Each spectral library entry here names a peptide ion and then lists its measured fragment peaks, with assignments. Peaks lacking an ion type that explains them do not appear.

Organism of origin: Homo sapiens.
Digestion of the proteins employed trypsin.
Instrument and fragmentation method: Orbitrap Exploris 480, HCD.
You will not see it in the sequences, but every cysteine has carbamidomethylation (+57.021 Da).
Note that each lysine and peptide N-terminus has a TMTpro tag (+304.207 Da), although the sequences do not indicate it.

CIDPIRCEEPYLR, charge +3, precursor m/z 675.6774
112.087 3 immonium R-NH3
136.075 3 immonium Y
157.108 2 y1-H2O
158.092 4 y1-NH3
175.119 27 y1
271.176 4 y2-NH3
305.214 7 intact tag
465.244 7 b1
531.292 3 y4-NH3
548.318 18 y4
578.328 2 b2
656.316 3 int(PIRCE)
658.326 5 y10-NH3 2+
666.839 100 y10 2+
677.361 5 y5
693.355 40 b3
739.357 8 b9 2+
785.360 9 int(PIRCEE)
787.884 2 b10 2+
806.403 3 y6
869.413 3 b11 2+
966.433 8 y7
1105.507 7 y8-NH3
1315.647 4 y10-NH3
Chance of being right: 99%

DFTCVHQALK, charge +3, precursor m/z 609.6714
110.071 100 immonium H
120.080 6 immonium F
209.139 3 int(VH-CO)
237.134 3 int(VH)
266.124 8 int(HQ)
305.214 13 intact tag
420.240 14 b1
450.782 4 y5 2+
451.319 36 y1
532.760 13 b6 2+
564.402 24 y2
567.308 10 b2
596.789 14 b7 2+
603.998 3 parent-NH3 3+
632.307 11 b8 2+
635.439 40 y3
650.345 8 b3-H2O
668.355 16 b3
745.486 4 y4-H2O
746.472 10 y4-NH3
763.498 19 y4
800.390 12 a4
810.376 4 b4-H2O
828.385 50 b4
899.459 15 a5
900.556 12 y5
927.454 44 b5
1064.513 6 b6
Chance of being right: 99%

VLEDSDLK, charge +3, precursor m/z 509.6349
175.071 5 int(DS-CO)
185.055 9 int(DS-H2O)
203.066 7 int(DS)
215.138 2 int(LE-CO)
227.066 8 int(ED-H2O)
243.133 4 int(LE)
245.076 4 int(ED)
282.705 3 y2 2+
300.082 6 int(DSD-H2O)
305.214 14 intact tag
318.092 2 int(DSD)
358.160 4 int(LED)
376.287 11 a1
404.282 59 b1
451.319 100 y1
489.371 2 a2
517.365 44 b2
564.402 25 y2
618.413 3 a3
646.408 27 b3
661.418 3 y3-H2O
679.429 9 y3
743.422 2 b4-H2O
748.452 1 y4-H2O
761.434 23 b4
766.461 3 y4
830.455 3 b5-H2O
848.466 3 b5
881.489 1 y5
945.483 5 b6-H2O
963.493 30 b6
Chance of being right: 99%